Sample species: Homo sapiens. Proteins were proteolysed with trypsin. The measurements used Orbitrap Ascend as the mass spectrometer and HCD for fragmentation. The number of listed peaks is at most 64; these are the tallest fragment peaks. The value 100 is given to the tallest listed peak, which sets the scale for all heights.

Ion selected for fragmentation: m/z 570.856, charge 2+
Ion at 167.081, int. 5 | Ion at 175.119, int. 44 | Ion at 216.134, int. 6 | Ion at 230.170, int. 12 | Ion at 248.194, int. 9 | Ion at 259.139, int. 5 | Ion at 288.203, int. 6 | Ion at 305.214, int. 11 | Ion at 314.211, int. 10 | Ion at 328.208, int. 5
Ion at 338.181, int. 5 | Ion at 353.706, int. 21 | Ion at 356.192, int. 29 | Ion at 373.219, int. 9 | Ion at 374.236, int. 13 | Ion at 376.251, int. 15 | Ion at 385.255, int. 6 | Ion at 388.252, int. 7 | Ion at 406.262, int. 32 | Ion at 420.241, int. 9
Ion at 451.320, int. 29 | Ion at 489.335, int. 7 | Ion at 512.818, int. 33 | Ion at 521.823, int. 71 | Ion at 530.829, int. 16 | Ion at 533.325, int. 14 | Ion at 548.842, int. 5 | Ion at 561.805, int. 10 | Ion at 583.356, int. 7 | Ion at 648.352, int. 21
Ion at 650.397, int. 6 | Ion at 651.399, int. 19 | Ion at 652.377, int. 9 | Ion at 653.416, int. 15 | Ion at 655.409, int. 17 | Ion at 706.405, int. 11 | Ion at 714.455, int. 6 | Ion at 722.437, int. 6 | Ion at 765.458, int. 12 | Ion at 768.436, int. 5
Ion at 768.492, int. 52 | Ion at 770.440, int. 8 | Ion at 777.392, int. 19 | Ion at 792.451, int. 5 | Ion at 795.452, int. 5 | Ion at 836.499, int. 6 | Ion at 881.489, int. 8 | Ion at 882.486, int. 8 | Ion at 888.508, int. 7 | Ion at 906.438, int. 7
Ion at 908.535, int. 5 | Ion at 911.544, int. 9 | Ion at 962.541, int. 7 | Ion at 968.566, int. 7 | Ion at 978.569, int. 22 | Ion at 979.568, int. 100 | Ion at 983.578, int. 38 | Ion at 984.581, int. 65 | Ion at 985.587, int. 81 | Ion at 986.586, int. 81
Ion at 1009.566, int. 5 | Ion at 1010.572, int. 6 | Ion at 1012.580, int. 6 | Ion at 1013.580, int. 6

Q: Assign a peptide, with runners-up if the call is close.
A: [TMTpro]-ALS[Dehydrated]PLPTR (90%)

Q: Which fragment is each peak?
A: 175.119: y1 | 259.139: y2-NH3 | 305.214: whole tag | 356.192: y3-NH3 | 373.219: y3 | 376.251: b1 | 489.335: b2 | 583.356: y5 | 652.377: y6 | 655.409: b4 | 765.458: y7 | 768.492: b5

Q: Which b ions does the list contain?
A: b1, b2, b4 and b5.

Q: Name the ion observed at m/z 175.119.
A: m/z 175.119 is y1: the last residue (R), charge 1+.